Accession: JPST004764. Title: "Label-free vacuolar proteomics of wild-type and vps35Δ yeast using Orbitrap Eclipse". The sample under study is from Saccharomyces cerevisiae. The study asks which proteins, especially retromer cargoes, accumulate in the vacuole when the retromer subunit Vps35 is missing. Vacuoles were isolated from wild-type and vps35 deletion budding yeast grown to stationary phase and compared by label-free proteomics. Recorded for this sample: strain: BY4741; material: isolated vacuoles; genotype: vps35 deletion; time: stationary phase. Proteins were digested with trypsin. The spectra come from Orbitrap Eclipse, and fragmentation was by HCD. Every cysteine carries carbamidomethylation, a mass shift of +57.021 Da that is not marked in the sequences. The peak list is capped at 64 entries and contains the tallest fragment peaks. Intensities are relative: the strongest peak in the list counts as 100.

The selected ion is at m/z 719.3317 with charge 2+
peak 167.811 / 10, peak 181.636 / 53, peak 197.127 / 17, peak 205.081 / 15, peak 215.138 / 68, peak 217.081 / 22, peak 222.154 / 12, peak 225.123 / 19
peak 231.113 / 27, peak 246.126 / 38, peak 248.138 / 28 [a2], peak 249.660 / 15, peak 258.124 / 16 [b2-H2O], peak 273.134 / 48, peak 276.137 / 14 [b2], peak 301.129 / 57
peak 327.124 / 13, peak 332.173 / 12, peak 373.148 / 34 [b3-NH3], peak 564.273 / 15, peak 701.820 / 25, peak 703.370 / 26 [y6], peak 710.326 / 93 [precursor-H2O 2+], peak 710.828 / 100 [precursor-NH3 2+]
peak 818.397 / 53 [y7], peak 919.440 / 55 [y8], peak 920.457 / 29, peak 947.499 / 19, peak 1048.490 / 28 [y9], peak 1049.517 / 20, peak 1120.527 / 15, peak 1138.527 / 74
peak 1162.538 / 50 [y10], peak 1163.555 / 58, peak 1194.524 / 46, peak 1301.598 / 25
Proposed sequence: QFNETDNQNSLK (0.90)
Mods: none; Formula: C59H92N18O24; Calculated mass: 1436.6532 Da; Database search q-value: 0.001